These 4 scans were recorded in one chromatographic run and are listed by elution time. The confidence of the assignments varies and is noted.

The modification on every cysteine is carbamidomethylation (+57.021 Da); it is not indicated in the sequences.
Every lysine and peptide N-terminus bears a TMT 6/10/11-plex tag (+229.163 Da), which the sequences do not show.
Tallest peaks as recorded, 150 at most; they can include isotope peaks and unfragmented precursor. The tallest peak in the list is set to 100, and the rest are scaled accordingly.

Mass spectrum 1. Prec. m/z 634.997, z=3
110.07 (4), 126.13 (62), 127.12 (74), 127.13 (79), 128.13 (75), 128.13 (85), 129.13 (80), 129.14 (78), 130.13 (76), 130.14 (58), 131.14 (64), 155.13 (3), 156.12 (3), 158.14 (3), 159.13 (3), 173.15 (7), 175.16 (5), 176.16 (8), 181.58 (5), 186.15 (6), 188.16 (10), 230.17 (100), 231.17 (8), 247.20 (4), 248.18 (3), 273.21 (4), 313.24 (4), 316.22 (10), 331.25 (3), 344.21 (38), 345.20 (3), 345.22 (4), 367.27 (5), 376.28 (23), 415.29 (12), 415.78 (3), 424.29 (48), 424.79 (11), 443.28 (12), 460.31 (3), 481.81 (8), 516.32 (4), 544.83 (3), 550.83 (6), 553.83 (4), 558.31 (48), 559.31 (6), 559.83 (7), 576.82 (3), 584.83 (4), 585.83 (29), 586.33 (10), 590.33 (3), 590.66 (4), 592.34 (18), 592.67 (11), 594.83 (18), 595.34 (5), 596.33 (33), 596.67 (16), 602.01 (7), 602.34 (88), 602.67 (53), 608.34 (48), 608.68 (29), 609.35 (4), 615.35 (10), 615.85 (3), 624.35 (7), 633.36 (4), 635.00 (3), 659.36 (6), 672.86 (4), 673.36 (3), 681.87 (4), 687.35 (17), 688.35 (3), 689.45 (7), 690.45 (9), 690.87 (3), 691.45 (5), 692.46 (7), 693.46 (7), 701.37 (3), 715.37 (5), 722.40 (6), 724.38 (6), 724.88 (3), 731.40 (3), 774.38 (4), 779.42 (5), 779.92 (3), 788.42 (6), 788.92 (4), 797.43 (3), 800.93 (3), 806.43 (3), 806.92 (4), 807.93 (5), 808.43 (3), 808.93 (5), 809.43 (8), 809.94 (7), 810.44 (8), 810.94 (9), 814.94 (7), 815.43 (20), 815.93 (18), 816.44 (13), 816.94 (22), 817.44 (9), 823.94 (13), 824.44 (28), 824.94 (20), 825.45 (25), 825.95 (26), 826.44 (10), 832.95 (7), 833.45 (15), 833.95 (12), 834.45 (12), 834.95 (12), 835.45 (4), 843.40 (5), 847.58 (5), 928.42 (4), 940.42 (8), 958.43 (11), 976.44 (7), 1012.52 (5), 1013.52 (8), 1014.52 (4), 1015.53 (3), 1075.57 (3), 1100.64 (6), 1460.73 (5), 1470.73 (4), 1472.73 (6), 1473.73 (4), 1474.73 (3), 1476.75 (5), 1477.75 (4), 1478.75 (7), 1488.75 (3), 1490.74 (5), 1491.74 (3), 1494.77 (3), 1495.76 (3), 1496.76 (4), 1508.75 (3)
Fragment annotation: 126.13 is reporter ion, 127.12 is reporter ion, 127.13 is reporter ion, 128.13 is reporter ion, 128.13 is reporter ion, 129.13 is reporter ion, 129.14 is reporter ion, 130.13 is reporter ion, 130.14 is reporter ion, 131.14 is reporter ion, 230.17 is cleaved tag, 231.17 is cleaved tag isotope, 316.22 is a1, 344.21 is b1, 345.22 is b1 isotope, 367.27 is y2 2+, 376.28 is y1, 415.29 is a2, 415.78 is y3-NH3 2+, 424.29 is y3 2+, 424.79 is y3 2+ isotope, 443.28 is b2, 481.81 is y4 2+, 516.32 is y5-H3PO4 2+, 558.31 is b3, 559.31 is b3 isotope, 559.83 is y6-H3PO4 2+, 602.34 is parent-H3PO4 3+, 602.67 is parent-H3PO4 3+ isotope, 624.35 is y7-H3PO4 2+, 635.00 is parent 3+, 659.36 is a4, 681.87 is y8-H3PO4 2+, 687.35 is b4, 688.35 is b4 isotope, 715.37 is b9-H3PO4 2+, 731.40 is y9-H3PO4 2+, 774.38 is b5, 843.40 is b6-H3PO4, 847.58 is y3, 958.43 is b7-H3PO4
Best hit: NVDESS[Phospho]DNKK [98%]

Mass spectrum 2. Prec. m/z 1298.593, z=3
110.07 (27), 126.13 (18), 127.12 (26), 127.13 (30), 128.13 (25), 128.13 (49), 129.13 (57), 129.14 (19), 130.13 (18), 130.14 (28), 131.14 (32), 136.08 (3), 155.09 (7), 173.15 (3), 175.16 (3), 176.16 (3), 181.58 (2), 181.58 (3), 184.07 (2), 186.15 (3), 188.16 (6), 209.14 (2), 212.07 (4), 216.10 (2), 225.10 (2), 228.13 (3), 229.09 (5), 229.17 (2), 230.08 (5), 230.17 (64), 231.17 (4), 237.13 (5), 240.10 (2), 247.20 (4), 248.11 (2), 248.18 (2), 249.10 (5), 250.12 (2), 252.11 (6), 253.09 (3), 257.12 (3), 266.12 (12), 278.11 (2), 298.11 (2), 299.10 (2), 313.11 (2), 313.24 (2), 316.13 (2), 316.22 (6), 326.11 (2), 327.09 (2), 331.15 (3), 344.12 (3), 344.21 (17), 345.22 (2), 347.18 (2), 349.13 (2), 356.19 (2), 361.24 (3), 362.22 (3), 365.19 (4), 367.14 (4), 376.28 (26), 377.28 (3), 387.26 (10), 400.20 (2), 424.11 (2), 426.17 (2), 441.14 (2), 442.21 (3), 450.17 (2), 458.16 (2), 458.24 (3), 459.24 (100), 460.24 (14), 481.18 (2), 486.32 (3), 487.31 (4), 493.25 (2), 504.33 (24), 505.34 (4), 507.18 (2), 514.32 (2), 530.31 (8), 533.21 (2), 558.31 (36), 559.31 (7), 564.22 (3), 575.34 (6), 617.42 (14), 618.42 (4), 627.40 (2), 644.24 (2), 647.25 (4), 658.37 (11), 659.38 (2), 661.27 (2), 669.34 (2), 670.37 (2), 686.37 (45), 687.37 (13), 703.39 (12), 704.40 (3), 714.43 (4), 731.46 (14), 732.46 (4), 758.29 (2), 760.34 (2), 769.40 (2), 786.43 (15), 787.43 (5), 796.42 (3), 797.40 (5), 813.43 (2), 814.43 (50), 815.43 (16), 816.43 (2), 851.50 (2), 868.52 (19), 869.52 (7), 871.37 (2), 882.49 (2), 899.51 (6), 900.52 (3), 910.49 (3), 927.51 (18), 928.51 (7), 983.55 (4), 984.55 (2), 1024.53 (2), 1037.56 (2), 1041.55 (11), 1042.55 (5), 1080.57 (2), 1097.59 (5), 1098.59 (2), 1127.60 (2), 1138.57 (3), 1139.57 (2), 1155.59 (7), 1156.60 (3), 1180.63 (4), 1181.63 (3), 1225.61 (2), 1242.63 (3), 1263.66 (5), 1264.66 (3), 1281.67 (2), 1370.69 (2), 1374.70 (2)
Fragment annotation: 110.07 is immonium H, 126.13 is reporter ion, 127.12 is reporter ion, 127.13 is reporter ion, 128.13 is reporter ion, 128.13 is reporter ion, 129.13 is reporter ion, 129.14 is reporter ion, 130.13 is reporter ion, 130.14 is reporter ion, 131.14 is reporter ion, 136.08 is immonium Y, 209.14 is VH-CO internal, 216.10 is SQ internal, 225.10 is DH-CO internal, 228.13 is VQ internal, 229.09 is NN internal, 230.08 is ND internal, 230.17 is cleaved tag, 231.17 is cleaved tag isotope, 237.13 is VH internal, 250.12 is NY-CO internal, 252.11 is HN internal, 253.09 is DH internal, 257.12 is QQ internal, 266.12 is HQ internal, 278.11 is NY internal, 298.11 is NNS-H2O internal, 316.13 is NNS internal, 316.22 is a1, 344.12 is NND internal, 344.21 is b1, 345.22 is b1 isotope, 356.19 is VQQ internal, 365.19 is VHQ internal, 367.14 is NDH internal, 376.28 is y1, 377.28 is y1 isotope, 400.20 is YVH internal, 442.21 is b2-NH3, 458.16 is NNND internal, 459.24 is b2, 460.24 is b2 isotope, 481.18 is NDHN internal, 486.32 is y2-H2O, 487.31 is y2-NH3, 493.25 is HNIQ internal, 504.33 is y2, 505.34 is y2 isotope, 507.18 is NDNY internal, 530.31 is a3, 558.31 is b3, 559.31 is b3 isotope, 617.42 is y3, 618.42 is y3 isotope, 658.37 is a4, 659.38 is a4 isotope, 669.34 is b4-NH3, 686.37 is b4, 687.37 is b4 isotope, 714.43 is y4-NH3, 731.46 is y4, 732.46 is y4 isotope, 786.43 is a5, 787.43 is a5 isotope, 796.42 is b5-H2O, 797.40 is b5-NH3, 814.43 is b5, 815.43 is b5 isotope, 816.43 is b5 2nd isotope, 851.50 is y5-NH3, 868.52 is y5, 869.52 is y5 isotope, 899.51 is a6, 900.52 is a6 isotope, 910.49 is b6-NH3, 927.51 is b6, 928.51 is b6 isotope, 983.55 is y6, 984.55 is y6 isotope, 1024.53 is b7-NH3, 1041.55 is b7, 1042.55 is b7 isotope, 1080.57 is y7-NH3, 1097.59 is y7, 1098.59 is y7 isotope, 1127.60 is a8, 1138.57 is b8-NH3, 1139.57 is b8-NH3 isotope, 1155.59 is b8, 1156.60 is b8 isotope, 1180.63 is y8-H3PO4, 1181.63 is y8-H3PO4 isotope, 1225.61 is b9-NH3, 1242.63 is b9, 1370.69 is b10
Best hit: NDVQQINNSQNNNDNYVHQM[Oxidation]T[Phospho]NDHNIQK [75%]; alternatively NDVQQINNSQNNNDNY[Phospho]VHQM[Oxidation]TNDHNIQK [20%]
Localization is not certain.

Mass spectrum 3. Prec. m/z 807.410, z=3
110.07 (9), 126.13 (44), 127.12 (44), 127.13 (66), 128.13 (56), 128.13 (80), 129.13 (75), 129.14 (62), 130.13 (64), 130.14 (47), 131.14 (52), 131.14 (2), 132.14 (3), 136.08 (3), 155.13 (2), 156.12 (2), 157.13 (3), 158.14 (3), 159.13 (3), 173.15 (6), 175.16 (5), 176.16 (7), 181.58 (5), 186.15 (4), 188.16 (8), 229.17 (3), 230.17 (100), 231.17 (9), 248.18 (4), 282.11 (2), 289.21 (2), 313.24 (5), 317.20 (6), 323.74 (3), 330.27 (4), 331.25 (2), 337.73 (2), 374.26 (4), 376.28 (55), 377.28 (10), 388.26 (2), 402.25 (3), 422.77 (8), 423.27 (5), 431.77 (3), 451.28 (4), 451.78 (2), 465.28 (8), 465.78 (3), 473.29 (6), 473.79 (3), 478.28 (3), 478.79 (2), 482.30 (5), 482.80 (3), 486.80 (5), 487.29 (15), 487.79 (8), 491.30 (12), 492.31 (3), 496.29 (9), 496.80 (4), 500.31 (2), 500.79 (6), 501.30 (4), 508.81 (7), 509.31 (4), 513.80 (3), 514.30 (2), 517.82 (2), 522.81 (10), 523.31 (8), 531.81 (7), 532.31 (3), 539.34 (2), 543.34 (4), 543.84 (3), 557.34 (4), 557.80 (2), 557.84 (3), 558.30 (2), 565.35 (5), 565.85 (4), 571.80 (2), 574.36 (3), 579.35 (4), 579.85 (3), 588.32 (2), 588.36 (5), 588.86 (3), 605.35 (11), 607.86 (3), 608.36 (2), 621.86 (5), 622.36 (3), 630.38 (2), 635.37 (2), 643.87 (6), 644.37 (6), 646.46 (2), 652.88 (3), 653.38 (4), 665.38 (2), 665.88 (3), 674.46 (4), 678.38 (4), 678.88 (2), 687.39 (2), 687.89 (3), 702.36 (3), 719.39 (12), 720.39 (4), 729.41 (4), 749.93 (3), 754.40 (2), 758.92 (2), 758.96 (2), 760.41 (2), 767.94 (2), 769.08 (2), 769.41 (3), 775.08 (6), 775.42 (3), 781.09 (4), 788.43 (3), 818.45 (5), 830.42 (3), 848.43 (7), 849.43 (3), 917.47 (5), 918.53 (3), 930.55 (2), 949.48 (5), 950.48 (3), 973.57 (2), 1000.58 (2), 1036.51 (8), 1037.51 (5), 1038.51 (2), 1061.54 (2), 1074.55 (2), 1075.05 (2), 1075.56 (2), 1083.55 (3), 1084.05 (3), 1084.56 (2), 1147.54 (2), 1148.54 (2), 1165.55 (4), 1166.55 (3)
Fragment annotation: 126.13 is reporter ion, 127.12 is reporter ion, 127.13 is reporter ion, 128.13 is reporter ion, 128.13 is reporter ion, 129.13 is reporter ion, 129.14 is reporter ion, 130.13 is reporter ion, 130.14 is reporter ion, 131.14 is reporter ion, 131.14 is reporter ion, 132.14 is reporter ion isotope, 230.17 is cleaved tag, 231.17 is cleaved tag isotope, 289.21 is a1, 317.20 is b1, 337.73 is b2 2+, 376.28 is y1, 377.28 is y1 isotope, 388.26 is b3 2+, 422.77 is b4-H3PO4 2+, 423.27 is b4-H3PO4 2+ isotope, 473.29 is y2-H2O, 487.29 is b5-H3PO4 2+, 487.79 is b5-H3PO4 2+ isotope, 491.30 is y2, 492.31 is y2 isotope, 522.81 is b6-H3PO4 2+, 523.31 is b6-H3PO4 2+ isotope, 571.80 is b6 2+, 579.35 is b7-H3PO4 2+, 579.85 is b7-H3PO4 2+ isotope, 588.32 is y3-NH3, 605.35 is y3, 643.87 is b8-H3PO4 2+, 644.37 is b8-H3PO4 2+ isotope, 646.46 is a2, 674.46 is b2, 687.39 is b9-H3PO4 2+, 687.89 is b9-H3PO4 2+ isotope, 702.36 is y4-NH3, 719.39 is y4, 720.39 is y4 isotope, 830.42 is y5-H2O, 848.43 is y5, 849.43 is y5 isotope, 949.48 is y6, 950.48 is y6 isotope, 973.57 is b5-H3PO4, 1036.51 is y7, 1037.51 is y7 isotope, 1038.51 is y7 2nd isotope, 1147.54 is y8-H2O, 1148.54 is y8-H2O isotope, 1165.55 is y8, 1166.55 is y8 isotope
Best hit: SKTS[Phospho]EALESTENNDK [95%]

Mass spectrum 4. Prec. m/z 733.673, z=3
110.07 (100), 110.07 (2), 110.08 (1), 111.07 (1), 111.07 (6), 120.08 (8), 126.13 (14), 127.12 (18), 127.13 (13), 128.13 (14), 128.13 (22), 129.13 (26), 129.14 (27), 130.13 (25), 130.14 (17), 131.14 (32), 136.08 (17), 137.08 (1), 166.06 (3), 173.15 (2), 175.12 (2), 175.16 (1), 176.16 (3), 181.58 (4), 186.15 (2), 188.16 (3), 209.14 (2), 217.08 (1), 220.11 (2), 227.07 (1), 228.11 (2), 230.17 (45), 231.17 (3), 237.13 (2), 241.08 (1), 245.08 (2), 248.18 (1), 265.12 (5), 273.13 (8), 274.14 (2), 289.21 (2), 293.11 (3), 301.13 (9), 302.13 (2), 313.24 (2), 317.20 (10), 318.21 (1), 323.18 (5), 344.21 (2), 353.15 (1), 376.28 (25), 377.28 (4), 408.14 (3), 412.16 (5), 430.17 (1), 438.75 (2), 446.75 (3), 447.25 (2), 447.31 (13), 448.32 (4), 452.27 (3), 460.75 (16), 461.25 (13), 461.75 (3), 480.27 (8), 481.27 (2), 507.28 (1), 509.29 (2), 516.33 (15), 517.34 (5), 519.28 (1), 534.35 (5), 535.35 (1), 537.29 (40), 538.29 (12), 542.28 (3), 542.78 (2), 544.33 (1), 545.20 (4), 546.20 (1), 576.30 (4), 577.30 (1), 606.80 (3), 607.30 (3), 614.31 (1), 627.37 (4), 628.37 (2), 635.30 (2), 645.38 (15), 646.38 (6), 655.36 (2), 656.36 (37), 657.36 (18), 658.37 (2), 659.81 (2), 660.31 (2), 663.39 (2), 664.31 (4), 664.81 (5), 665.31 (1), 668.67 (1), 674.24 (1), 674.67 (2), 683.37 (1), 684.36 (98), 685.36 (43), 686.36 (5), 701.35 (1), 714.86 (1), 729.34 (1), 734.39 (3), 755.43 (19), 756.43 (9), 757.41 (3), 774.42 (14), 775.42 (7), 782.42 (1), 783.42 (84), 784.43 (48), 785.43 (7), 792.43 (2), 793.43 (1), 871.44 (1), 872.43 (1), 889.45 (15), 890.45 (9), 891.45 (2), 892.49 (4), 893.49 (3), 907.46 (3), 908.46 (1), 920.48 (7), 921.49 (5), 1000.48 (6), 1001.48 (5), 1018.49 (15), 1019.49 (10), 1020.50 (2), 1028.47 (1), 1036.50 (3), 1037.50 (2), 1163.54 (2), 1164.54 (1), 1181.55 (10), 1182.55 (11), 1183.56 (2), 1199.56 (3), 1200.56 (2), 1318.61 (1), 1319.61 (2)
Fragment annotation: 110.07 is immonium H, 120.08 is immonium F, 126.13 is reporter ion, 127.12 is reporter ion, 127.13 is reporter ion, 128.13 is reporter ion, 128.13 is reporter ion, 129.13 is reporter ion, 129.14 is reporter ion, 130.13 is reporter ion, 130.14 is reporter ion, 131.14 is reporter ion, 136.08 is immonium Y, 137.08 is immonium Y isotope, 209.14 is VH-CO internal, 217.08 is ED-CO internal, 227.07 is ED-H2O internal, 230.17 is cleaved tag, 231.17 is cleaved tag isotope, 237.13 is VH internal, 245.08 is ED internal, 265.12 is YE-CO internal, 273.13 is HY-CO internal, 274.14 is HY-CO internal isotope, 289.21 is a1, 293.11 is YE internal, 301.13 is HY internal, 302.13 is HY internal isotope, 317.20 is b1, 318.21 is b1 isotope, 376.28 is y1, 377.28 is y1 isotope, 408.14 is YED internal, 412.16 is HYE-H2O internal, 430.17 is HYE internal, 447.31 is y2, 448.32 is y2 isotope, 452.27 is a2, 460.75 is b6 2+, 461.25 is b6 2+ isotope, 461.75 is b6 2+ 2nd isotope, 480.27 is b2, 481.27 is b2 isotope, 509.29 is a3, 516.33 is y3-H3PO4, 517.34 is y3-H3PO4 isotope, 519.28 is b3-H2O, 537.29 is b3, 538.29 is b3 isotope, 542.28 is b7 2+, 542.78 is b7 2+ isotope, 545.20 is HYED internal, 546.20 is HYED internal isotope, 606.80 is b8 2+, 607.30 is b8 2+ isotope, 614.31 is y3, 645.38 is y4-H3PO4, 646.38 is y4-H3PO4 isotope, 656.36 is a4, 657.36 is a4 isotope, 658.37 is a4 2nd isotope, 659.81 is y9-H3PO4 2+, 660.31 is y9-H3PO4 2+ isotope, 664.31 is b9 2+, 664.81 is b9 2+ isotope, 665.31 is b9 2+ 2nd isotope, 684.36 is b4, 685.36 is b4 isotope, 686.36 is b4 2nd isotope, 755.43 is a5, 756.43 is a5 isotope, 774.42 is y5-H3PO4, 775.42 is y5-H3PO4 isotope, 783.42 is b5, 784.43 is b5 isotope, 785.43 is b5 2nd isotope, 889.45 is y6-H3PO4, 890.45 is y6-H3PO4 isotope, 891.45 is y6-H3PO4 2nd isotope, 892.49 is a6, 893.49 is a6 isotope, 920.48 is b6, 921.49 is b6 isotope, 1018.49 is y7-H3PO4, 1019.49 is y7-H3PO4 isotope, 1020.50 is y7-H3PO4 2nd isotope, 1181.55 is y8-H3PO4, 1182.55 is y8-H3PO4 isotope, 1183.56 is y8-H3PO4 2nd isotope, 1318.61 is y9-H3PO4, 1319.61 is y9-H3PO4 isotope
Best hit: SYGFVHYEDEES[Phospho]AK [99%]

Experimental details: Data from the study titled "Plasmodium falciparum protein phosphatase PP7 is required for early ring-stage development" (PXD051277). The biological source of the sample is Plasmodium falciparum 3D7. The sample was digested using trypsin. The instrument was Orbitrap Eclipse, and the fragmentation method was HCD.